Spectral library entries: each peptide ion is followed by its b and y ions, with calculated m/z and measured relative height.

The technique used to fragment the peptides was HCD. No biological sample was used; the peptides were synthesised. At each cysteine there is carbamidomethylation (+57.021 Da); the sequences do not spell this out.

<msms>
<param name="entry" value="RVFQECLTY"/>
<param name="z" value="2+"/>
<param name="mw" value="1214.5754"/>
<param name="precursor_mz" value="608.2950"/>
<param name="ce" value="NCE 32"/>
<productMz>182.081 256.177 266.156 283.129 330.677 403.245 410.692 517.758 531.304 660.346 820.377 933.461 1034.509</productMz>
<h>72 9 8 71 20 23 4 34 43 80 100 79 34</h>
<ann>"y1" "b2" "b4^2" "y2" "b5^2" "b3" "b6^2" "b8^2" "b4" "b5" "b6" "b7" "b8"</ann>
</msms>

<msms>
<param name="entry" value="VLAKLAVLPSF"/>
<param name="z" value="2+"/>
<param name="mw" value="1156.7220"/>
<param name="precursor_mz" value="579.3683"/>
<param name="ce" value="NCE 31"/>
<productMz>166.086 213.160 253.118 284.197 350.171 404.786 412.292 463.255 525.376 596.413 695.481 808.565 945.577 992.650</productMz>
<h>12 9 19 8 100 1 8 11 22 32 33 48 5 3</h>
<ann>"y1" "b2" "y2" "b3" "y3" "b8^2" "b4" "y4" "b5" "b6" "b7" "b8" "y9" "b10"</ann>
</msms>

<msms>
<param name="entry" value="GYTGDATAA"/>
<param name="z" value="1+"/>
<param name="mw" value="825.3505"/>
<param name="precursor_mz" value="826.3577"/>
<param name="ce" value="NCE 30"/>
<productMz>221.092 322.140 494.188 565.225 606.273 666.273 737.310</productMz>
<h>13 16 26 87 38 100 83</h>
<ann>"b2" "b3" "b5" "b6" "y7" "b7" "b8"</ann>
</msms>

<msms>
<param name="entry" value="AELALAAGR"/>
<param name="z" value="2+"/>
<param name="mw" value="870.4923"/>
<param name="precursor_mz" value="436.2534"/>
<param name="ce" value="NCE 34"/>
<productMz>175.119 201.087 232.140 244.153 303.178 314.171 374.215 385.208 487.299 558.336 671.420 800.462</productMz>
<h>16 86 6 2 19 30 62 7 83 100 75 2</h>
<ann>"y1" "b2" "y2" "y5^2" "y3" "b3" "y4" "b4" "y5" "y6" "y7" "y8"</ann>
</msms>

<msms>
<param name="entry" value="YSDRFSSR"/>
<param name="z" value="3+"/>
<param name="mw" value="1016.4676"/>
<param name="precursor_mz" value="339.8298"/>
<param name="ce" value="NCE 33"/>
<productMz>175.119 262.151 326.680 349.183 384.193 427.709 496.251</productMz>
<h>35 10 38 23 19 100 36</h>
<ann>"y1" "y2" "y5^2" "y3" "y6^2" "y7^2" "y4"</ann>
</msms>

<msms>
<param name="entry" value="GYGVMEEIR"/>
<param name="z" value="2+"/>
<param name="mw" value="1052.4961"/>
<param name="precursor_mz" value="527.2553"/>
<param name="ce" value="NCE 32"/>
<productMz>175.119 221.092 278.114 288.203 339.168 377.182 417.246 546.288 677.329 776.397 833.419</productMz>
<h>14 41 63 30 6 5 14 28 100 13 87</h>
<ann>"y1" "b2" "b3" "y2" "y5^2" "b4" "y3" "y4" "y5" "y6" "y7"</ann>
</msms>

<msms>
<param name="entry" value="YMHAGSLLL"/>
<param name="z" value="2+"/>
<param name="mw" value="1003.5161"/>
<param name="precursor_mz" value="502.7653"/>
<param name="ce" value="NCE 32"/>
<productMz>132.102 245.186 380.676 432.170 502.324 503.207 560.229 647.261 760.345 841.460 873.429</productMz>
<h>93 41 5 17 14 17 14 49 100 8 23</h>
<ann>"y1" "y2" "b7^2" "b3" "y5" "b4" "b5" "b6" "b7" "y8" "b8"</ann>
</msms>

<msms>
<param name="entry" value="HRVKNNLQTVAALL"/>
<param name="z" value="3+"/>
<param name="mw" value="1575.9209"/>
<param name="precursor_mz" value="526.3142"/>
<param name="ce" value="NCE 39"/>
<productMz>132.102 245.186 294.167 375.212 393.236 431.754 495.783 521.331 546.307 595.841 631.360 635.374 666.878 749.417 862.501 990.559</productMz>
<h>100 31 21 7 8 16 29 4 43 33 38 6 13 9 10 9</h>
<ann>"y1" "y2" "b2" "b6^2" "b3" "b7^2" "b8^2" "b4" "b9^2" "b10^2" "b11^2" "b5" "b12^2" "b6" "b7" "b8"</ann>
</msms>

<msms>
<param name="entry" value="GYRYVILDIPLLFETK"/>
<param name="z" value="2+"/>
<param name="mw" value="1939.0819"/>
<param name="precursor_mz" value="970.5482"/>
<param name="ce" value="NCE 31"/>
<productMz>147.113 248.160 377.193 490.764 524.271 540.257 547.306 595.832 637.356 639.325 652.374 708.916 752.409 847.492 865.493 960.576 980.520 1075.603 1093.604 1188.688 1190.657 1303.741 1416.825 1563.903</productMz>
<h>12 44 16 3 36 2 9 16 19 6 17 2 7 36 9 19 100 9 66 3 2 31 20 8</h>
<ann>"y1" "y2" "b3" "b8^2" "y4" "b4" "b9^2" "b10^2" "y5" "b5" "b11^2" "b12^2" "b6" "y7" "b7" "y8" "b8" "y9" "b9" "y10" "b10" "b11" "b12" "y13"</ann>
</msms>

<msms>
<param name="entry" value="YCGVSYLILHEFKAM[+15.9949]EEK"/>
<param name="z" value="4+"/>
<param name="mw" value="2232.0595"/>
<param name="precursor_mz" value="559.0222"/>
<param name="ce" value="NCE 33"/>
<productMz>147.113 276.155 324.101 381.123 388.850 405.198 426.545 449.721 464.239 480.191 501.934 514.242 552.233 556.289 567.223 582.771 585.299 623.271 637.329 639.313 690.673 695.855 730.286 751.365 752.397 833.929 843.371 877.445 898.434 926.979 955.490 1027.476 1164.535 1277.620</productMz>
<h>37 22 51 19 11 5 8 7 5 7 6 11 7 12 8 87 19 19 17 78 13 69 9 11 79 36 8 100 23 10 9 23 19 8</h>
<ann>"y1" "y2" "b2" "b3" "y9^3" "y3" "y10^3" "y7^2" "y11^3" "b4" "y12^3" "y8^2" "y4" "y13^3" "b5" "y9^2" "y14^3" "y5" "y16^3" "y10^2" "y17^3" "y11^2" "b6" "y6" "y12^2" "y13^2" "b7" "y14^2" "y7" "y15^2" "y16^2" "y8" "y9" "y10"</ann>
</msms>